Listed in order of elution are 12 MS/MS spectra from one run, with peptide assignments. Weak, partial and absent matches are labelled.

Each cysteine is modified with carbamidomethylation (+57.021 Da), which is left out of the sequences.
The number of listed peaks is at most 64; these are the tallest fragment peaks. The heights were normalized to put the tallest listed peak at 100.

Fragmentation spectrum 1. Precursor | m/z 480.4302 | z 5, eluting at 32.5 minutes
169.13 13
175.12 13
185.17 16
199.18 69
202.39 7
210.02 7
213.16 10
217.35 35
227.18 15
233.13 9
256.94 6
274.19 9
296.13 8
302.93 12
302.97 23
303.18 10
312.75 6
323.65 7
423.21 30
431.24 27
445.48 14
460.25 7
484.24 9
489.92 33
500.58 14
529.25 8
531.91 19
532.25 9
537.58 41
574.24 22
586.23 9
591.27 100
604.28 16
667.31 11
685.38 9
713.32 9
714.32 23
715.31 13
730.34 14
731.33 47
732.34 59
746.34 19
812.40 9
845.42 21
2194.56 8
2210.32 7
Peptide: HKLSHSDEKPYQCPVCQQR selected as M+1
Match confidence: probable, 90%
Next best: none
Calculated monoisotopic mass: 2396.1114 Da
Share of listed intensity explained: 33%
Bond coverage: 7 of 18
Measured neutral mass: 2397.115 Da (M+1 peak)
Residues whose order the peaks leave open: H1-E8, K9-Q12, P14-V15
Identified fragments:
- y1, 175.12
- y4++, 296.13
- y2, 303.18
- y3, 431.24
- b12+++, 484.24
- b13+++, 537.58
- y4-NH3, 574.24
- y4, 591.27
- y11++, 732.34

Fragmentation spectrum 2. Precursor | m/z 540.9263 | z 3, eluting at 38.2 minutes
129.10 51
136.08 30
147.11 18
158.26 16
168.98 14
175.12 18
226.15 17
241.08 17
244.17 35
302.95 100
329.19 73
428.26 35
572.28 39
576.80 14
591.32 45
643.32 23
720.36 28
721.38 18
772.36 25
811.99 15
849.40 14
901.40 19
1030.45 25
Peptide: GR[+14.0157]GTGEAEEEYVGPR
Match confidence: likely, 75%
Next best: GRGTGE[+14.0157]AEEEYVGPR (unlikely, 10%)
Measured neutral mass: 1619.757 Da
Identified fragments, assuming the first:
- imm(Y), 136.08
- y1, 175.12
- y3, 329.19
- y4, 428.26
- b6, 572.28
- y5, 591.32
- b7, 643.32
- y6, 720.36
- b8, 772.36
- y7, 849.40
- b9, 901.40
- b10, 1030.45

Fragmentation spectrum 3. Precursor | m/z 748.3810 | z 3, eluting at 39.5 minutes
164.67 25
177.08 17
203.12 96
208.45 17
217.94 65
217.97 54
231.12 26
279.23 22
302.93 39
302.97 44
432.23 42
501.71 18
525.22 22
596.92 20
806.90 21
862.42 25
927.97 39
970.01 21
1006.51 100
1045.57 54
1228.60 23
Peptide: MVSALQQQQQQQQRQPGMK selected as M+1
Match confidence: possible, 60%
Next best: none
Measured neutral mass: 2242.121 Da (M+1 peak)
Identified fragments:
- a2, 203.12
- b2, 231.12
- y4, 432.23
- y13++, 806.90
- y14-NH3++, 862.42
- y17++, 1006.51
- y10, 1228.60

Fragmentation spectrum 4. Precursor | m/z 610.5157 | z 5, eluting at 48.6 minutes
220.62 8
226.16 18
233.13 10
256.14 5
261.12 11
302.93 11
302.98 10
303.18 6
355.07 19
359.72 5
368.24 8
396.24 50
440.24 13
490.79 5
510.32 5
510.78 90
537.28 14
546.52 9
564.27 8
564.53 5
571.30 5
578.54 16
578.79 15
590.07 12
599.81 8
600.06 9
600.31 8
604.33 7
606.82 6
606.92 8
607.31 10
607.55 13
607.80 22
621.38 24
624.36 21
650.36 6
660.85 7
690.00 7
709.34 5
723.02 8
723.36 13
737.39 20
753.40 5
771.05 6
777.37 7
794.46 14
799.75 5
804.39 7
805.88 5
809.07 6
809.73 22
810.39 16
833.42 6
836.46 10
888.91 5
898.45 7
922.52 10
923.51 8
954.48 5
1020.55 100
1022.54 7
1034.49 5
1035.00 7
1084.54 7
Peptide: RAPAPKPYVCLECGKGFGHGAGLLAHQR selected as M+1
Match confidence: confident, 99%
Next best: none
Calculated monoisotopic mass: 3046.5494 Da
Share of listed intensity explained: 34%
Bond coverage: 16 of 27
Measured neutral mass: 3047.542 Da (M+1 peak)
Residues whose order the peaks leave open: R1-A4, P5-K6, L11-E12, G14-K15, G16-H19, G20-A21, Q27-R28
Identified fragments:
- y3++, 220.62
- y4++, 256.14
- y2, 303.18
- b7++, 359.72
- a4, 368.24
- b4, 396.24
- y3, 440.24
- b9++, 490.79
- precursor-NH3^5, 606.92
- b6, 621.38
- y5, 624.36
- y13++, 660.85
- y19+++, 690.00
- b19+++, 709.34
- y20+++, 723.02
- y20+++ M+1, 723.36
- y15++, 753.40
- b22+++, 771.05
- y21+++, 777.37
- y7, 794.46
- y22+++, 809.73
- y16++, 833.42
- y9, 922.52
- y18++, 954.48
- y19++, 1034.49
- y19++ M+1, 1035.00

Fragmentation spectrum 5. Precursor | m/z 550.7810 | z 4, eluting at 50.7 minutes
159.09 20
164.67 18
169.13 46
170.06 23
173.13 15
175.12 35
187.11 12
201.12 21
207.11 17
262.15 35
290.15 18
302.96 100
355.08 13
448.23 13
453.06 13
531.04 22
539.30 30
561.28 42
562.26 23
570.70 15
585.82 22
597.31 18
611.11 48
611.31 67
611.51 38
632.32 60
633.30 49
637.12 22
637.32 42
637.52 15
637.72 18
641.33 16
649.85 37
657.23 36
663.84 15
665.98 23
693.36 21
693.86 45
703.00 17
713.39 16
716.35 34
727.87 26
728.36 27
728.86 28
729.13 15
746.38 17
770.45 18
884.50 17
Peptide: KKVWLDPNETNEIANAN[+0.9840]SR
Match confidence: unlikely, 35%
Next best: KKVWLDPNETNEIAN[+0.9840]ANSR (unlikely, 25%); KKVWLDPNETN[+0.9840]EIANANSR (unlikely, 10%); KKVWLDPN[+0.9840]ETNEIANANSR (unlikely, 10%)
Measured neutral mass: 2199.095 Da
Identified fragments, assuming the first:
- imm(W), 159.09
- y1, 175.12
- y2, 262.15
- y5, 562.26
- b10-H2O++, 597.31
- y6, 633.30
- b12++, 727.87
- y7-H2O, 728.36
- y7, 746.38
- b6, 770.45

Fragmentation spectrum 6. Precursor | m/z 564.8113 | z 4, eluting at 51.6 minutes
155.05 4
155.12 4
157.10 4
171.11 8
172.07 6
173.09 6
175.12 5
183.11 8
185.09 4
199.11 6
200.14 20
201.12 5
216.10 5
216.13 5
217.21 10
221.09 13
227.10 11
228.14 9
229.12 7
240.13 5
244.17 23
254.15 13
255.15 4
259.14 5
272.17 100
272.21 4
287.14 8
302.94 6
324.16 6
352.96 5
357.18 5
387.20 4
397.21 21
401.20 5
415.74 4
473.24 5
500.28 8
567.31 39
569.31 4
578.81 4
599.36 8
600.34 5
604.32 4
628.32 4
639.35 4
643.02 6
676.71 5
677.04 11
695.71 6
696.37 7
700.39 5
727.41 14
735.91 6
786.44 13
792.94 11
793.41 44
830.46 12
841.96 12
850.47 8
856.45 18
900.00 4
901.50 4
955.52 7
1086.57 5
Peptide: GISAGAVQTAGKKGPQSLFNAPR selected as M+1
Match confidence: confident, 99%
Next best: none
Calculated monoisotopic mass: 2254.2182 Da
Share of listed intensity explained: 50%
Bond coverage: 11 of 22
Measured neutral mass: 2255.216 Da (M+1 peak)
Residues whose order the peaks leave open: G1-I2, S3-A4, G5-V7, G11-K13, G14-L18, N20-A21
Identified fragments:
- b2, 171.11
- internal TA, 173.09
- y1, 175.12
- internal IS-H2O, 183.11
- internal VQ-CO, 200.14
- internal IS, 201.12
- internal QS, 216.10
- internal VQ, 228.14
- b3-H2O, 240.13
- y2-NH3, 255.15
- y2, 272.17
- y16+++, 567.31
- y5, 604.32
- y19+++, 643.02
- y21+++, 695.71
- y13++, 700.39
- y14-NH3++, 727.41
- y14++, 735.91
- y15++, 786.44
- y16-NH3++, 841.96
- y16++, 850.47
- b10, 856.45
- b19++, 900.00
- y19-NH3++, 955.52
- y10, 1086.57

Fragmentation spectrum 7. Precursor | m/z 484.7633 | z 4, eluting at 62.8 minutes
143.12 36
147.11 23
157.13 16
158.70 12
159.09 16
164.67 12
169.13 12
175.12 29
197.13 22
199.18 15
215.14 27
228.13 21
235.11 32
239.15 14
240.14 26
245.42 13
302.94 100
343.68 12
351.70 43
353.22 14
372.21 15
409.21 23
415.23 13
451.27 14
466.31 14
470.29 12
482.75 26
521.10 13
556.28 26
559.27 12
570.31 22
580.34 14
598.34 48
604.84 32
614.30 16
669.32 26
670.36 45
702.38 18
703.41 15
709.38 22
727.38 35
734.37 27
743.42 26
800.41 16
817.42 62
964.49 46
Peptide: VQKLLQDFFN[+0.9840]GRDLNK
Match confidence: probable, 90%
Next best: none
Calculated monoisotopic mass: 1935.0214 Da
Share of listed intensity explained: 32%
Bond coverage: 7 of 15
Measured neutral mass: 1935.024 Da
Residues whose order the peaks leave open: V1-Q2, K3-L4, L5-D7, G11-N15
Identified fragments:
- y1, 147.11
- b2, 228.13
- y6++, 351.70
- y7++, 409.21
- y8++, 482.75
- y9++, 556.28
- y14+++, 570.31
- y11-NH3++, 669.32
- y6, 702.38
- y12++, 734.37
- y7, 817.42
- y8, 964.49

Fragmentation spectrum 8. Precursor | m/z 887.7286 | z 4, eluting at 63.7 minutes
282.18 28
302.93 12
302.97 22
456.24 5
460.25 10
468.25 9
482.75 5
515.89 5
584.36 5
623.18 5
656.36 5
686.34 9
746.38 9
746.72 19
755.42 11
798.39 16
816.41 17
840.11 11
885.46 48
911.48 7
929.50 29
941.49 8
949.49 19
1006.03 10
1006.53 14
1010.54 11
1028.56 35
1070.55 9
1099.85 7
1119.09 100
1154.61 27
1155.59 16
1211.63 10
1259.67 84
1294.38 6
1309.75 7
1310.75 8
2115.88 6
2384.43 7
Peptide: SSVKTPESIVPIAPELQPSTSRNQLVTPEPTSR selected as M+2
Match confidence: probable, 90%
Next best: none
Calculated monoisotopic mass: 3544.8737 Da
Share of listed intensity explained: 81%
Bond coverage: 11 of 32
Measured neutral mass: 3546.885 Da (M+2 peak)
Residues whose order the peaks leave open: S1-S8, P11-I12, P18-T27, P28-E29, P30-R33
Identified fragments:
- internal PIA, 282.18
- b9-H2O++, 456.24
- y4, 460.25
- internal PELQ, 468.25
- y6, 686.34
- y20+++, 746.38
- y20+++ M+1, 746.72
- b8-H2O, 798.39
- b8, 816.41
- y23+++, 840.11
- y16++, 885.46
- b9-H2O, 911.48
- b9, 929.50
- y17++, 949.49
- y18++, 1006.03
- y18++ M+1, 1006.53
- b10-H2O, 1010.54
- b10, 1028.56
- y19++, 1070.55
- y20++, 1119.09
- y21++, 1154.61
- y23++, 1259.67
- b13, 1309.75
- b13 M+1, 1310.75

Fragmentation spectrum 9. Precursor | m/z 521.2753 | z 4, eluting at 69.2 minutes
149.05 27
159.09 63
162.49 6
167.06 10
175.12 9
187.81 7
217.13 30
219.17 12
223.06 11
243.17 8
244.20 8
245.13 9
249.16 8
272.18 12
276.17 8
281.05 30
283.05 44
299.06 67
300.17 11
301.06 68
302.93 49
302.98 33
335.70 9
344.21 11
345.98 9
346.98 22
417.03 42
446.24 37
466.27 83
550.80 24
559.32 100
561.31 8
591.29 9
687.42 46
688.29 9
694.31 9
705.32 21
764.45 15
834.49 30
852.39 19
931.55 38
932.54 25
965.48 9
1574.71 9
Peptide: FKEAN[+0.9840]NFLWPFKLSSPR
Match confidence: likely, 65%
Next best: FKEANN[+0.9840]FLWPFKLSSPR (unlikely, 30%)
Measured neutral mass: 2081.072 Da
Identified fragments, assuming the first:
- imm(W), 159.09
- y1, 175.12
- internal PF-CO, 217.13
- internal PF, 245.13
- y2, 272.18
- b2, 276.17
- internal LW, 300.17
- y6-NH3++, 335.70
- y6++, 344.21
- y4, 446.24
- y8++, 466.27
- y9-NH3++, 550.80
- y5, 559.32
- b5, 591.29
- y6, 687.42
- b6-NH3, 688.29
- b6, 705.32
- y7, 834.49
- b7, 852.39
- y8, 931.55
- b8, 965.48

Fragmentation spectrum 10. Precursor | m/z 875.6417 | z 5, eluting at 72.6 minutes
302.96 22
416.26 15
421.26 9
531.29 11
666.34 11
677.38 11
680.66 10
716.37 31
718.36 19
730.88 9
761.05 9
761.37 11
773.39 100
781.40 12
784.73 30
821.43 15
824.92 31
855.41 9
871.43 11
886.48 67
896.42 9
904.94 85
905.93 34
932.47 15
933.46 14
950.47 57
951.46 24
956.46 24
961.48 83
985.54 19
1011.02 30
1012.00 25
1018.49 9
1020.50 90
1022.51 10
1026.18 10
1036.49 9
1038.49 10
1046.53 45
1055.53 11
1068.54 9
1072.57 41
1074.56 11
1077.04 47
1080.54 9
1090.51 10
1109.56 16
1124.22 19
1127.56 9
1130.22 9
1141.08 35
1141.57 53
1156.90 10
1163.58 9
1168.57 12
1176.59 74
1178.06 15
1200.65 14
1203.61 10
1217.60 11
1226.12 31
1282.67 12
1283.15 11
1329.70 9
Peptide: LGLHQQGSEPSYLDRTEQLQAVLCSTMEKSVLGGQDQLR selected as M+2
Match confidence: confident, 99%
Next best: none
Calculated monoisotopic mass: 4371.1587 Da
Share of listed intensity explained: 79%
Bond coverage: 23 of 38
Measured neutral mass: 4373.172 Da (M+2 peak)
Residues whose order the peaks leave open: L1-H4, G7-S8, P10-E17, G34-Q35, Q37-R39
Identified fragments:
- y3, 416.26
- b4, 421.26
- y4, 531.29
- b6, 677.38
- b18+++, 680.66
- y6, 716.37
- b19+++, 718.36
- y13++, 730.88
- b20+++, 761.05
- y7, 773.39
- y14++, 781.40
- b21+++, 784.73
- b8, 821.43
- y15++, 824.92
- y8, 886.48
- y16-NH3++, 896.42
- y16++, 904.94
- b9-H2O, 932.47
- b9-NH3, 933.46
- b9, 950.47
- b17++, 956.46
- y17++, 961.48
- y9, 985.54
- y18++, 1011.02
- b18-NH3++, 1012.00
- b18++, 1020.50
- y19++, 1046.53
- y10-NH3, 1055.53
- b19-NH3++, 1068.54
- y10, 1072.57
- b19++, 1077.04
- b20++, 1141.08
- y30+++, 1141.57
- b21++, 1176.59
- y11, 1200.65
- b22-NH3++, 1217.60
- b22++, 1226.12
- b23++, 1282.67
- y12, 1329.70

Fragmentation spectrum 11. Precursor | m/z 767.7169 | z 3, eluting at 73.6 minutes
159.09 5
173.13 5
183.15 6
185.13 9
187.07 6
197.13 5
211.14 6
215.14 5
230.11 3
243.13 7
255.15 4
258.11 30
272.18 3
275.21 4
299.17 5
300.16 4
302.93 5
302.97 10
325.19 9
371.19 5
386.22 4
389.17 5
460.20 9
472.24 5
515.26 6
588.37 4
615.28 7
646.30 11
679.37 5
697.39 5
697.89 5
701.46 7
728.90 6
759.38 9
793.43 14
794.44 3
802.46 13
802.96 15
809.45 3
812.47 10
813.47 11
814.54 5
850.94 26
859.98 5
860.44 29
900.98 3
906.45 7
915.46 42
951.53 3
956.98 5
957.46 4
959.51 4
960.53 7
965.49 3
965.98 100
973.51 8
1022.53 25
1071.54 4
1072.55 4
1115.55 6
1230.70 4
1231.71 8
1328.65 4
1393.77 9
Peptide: AGELTEDEVERVITIMQ[+0.9840]NPR
Match confidence: probable, 95%
Next best: none
Calculated monoisotopic mass: 2300.1318 Da
Share of listed intensity explained: 64%
Bond coverage: 16 of 19
Measured neutral mass: 2300.129 Da
Residues whose order the peaks leave open: G2-E3, E10-R11, P19-R20
Identified fragments:
- internal GE, 187.07
- internal LT-H2O, 197.13
- internal LT, 215.14
- a3, 230.11
- internal EL, 243.13
- y2-NH3, 255.15
- b3, 258.11
- y2, 272.18
- internal GEL, 300.16
- b4, 371.19
- y3, 386.22
- b5, 472.24
- y4, 515.26
- b11++, 615.28
- y5, 646.30
- y11++, 679.37
- y12++, 728.90
- y6, 759.38
- y13++, 793.43
- y14++, 850.94
- y7, 860.44
- y15-H2O++, 906.45
- y15++, 915.46
- y16-H2O++, 956.98
- y16-NH3++, 957.46
- y16++, 965.98
- y8, 973.51
- y17++, 1022.53
- y19++, 1115.55
- b12, 1328.65

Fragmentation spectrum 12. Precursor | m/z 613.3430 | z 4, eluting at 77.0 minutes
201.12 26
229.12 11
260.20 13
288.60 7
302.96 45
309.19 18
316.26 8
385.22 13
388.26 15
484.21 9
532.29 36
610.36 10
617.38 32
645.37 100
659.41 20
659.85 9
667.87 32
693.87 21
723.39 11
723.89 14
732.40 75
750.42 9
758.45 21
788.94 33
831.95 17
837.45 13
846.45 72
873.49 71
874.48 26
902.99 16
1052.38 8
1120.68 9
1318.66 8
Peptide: LRDFLLDIEDRIYQGTLGAIK selected as M+1
Match confidence: confident, 99%
Next best: none
Calculated monoisotopic mass: 2448.3377 Da
Share of listed intensity explained: 82%
Bond coverage: 14 of 20
Measured neutral mass: 2449.343 Da (M+1 peak)
Residues whose order the peaks leave open: L1-D3, G15-L17, G18-A19, I20-K21
Identified fragments:
- internal LD-CO, 201.12
- internal LD, 229.12
- y2, 260.20
- b3, 385.22
- y4, 388.26
- b4, 532.29
- y11++, 610.36
- a5, 617.38
- b5, 645.37
- y7, 659.41
- y12++, 667.87
- b11++, 693.87
- y13-H2O++, 723.39
- y13-NH3++, 723.89
- y13++, 732.40
- b12++, 750.42
- b6, 758.45
- y14++, 788.94
- b13++, 831.95
- y15-H2O++, 837.45
- y15++, 846.45
- b7, 873.49
- y16++, 902.99

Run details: The material is from Homo sapiens. The sample: strain: HEK293; material: cells; extract: FLAG immunoprecipitation. Cleaved with trypsin. Spectra from Q Exactive HF, fragmentation method HCD.